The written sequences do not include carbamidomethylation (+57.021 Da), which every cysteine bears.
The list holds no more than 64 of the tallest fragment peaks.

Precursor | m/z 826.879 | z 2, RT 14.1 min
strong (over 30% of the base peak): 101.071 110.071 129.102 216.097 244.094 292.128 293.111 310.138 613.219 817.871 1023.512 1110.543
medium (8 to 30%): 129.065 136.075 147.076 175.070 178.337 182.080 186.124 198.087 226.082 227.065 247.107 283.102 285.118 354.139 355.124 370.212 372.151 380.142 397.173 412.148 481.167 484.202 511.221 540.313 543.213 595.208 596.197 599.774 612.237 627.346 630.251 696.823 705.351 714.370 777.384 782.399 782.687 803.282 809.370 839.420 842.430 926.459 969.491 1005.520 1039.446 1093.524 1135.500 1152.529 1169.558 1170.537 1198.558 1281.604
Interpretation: QDQGNSPSGKGISSQY [0.99]
PTMs: none
Chemical formula: C67H105N21O28
Share of listed intensity explained: 68%
Bonds covered: 11 of 15
From protein: Semenogelin-1 (SEMG1, P04279)
Protein positions: 144-159
Neutral mass: 1651.743 Da
Residues the ladder does not order: Q1-D2, G4-N5, K10-I12
Fragment assignments:
ion	m/z
a1+	101.07
imm Y	136.08
int. SS-CO	147.08
int. SS	175.07
y1+	182.08
int. GK	186.12
a2+	216.10
b2-H2O+	226.08
b2-NH3+	227.07
b2+	244.09
y2-H2O+	292.13
y2-NH3+	293.11
y2+	310.14
b3-H2O+	354.14
b3-NH3+	355.12
b3+	372.15
y3-NH3+	380.14
y3+	397.17
b4-NH3+	412.15
y4+	484.20
int. PSGKGI	540.31
b5+	543.21
b6-H2O+	612.24
b6-NH3+	613.22
b6+	630.25
y14-NH3++	696.82
y7+	782.40
p-H2O++	817.87
y8+	839.42
y9+	926.46
y10-H2O+	1005.52
y10+	1023.51
b11-NH3+	1039.45
y11-NH3+	1093.52
y11+	1110.54
b12-NH3+	1152.53
b12+	1169.56
y13+	1281.60

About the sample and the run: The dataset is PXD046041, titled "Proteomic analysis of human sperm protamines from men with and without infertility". Organism: Homo sapiens. The study assesses protamine isoforms and post-translational modifications in human sperm to find how they differ in infertile men with reduced sperm motility or low sperm count. Sperm from fertile normozoospermic men, infertile asthenozoospermic men and infertile oligoasthenoteratozoospermic men were analysed by top-down and bottom-up LC-MS. These bottom-up runs digest gel-isolated protamine bands with trypsin, chymotrypsin or elastase. Sample details: material: sperm; extract: acid-extracted protamines, gel bands of protamine 1 and 2. Peptides were produced with chymotrypsin as the protease. Run on Orbitrap Fusion Lumos.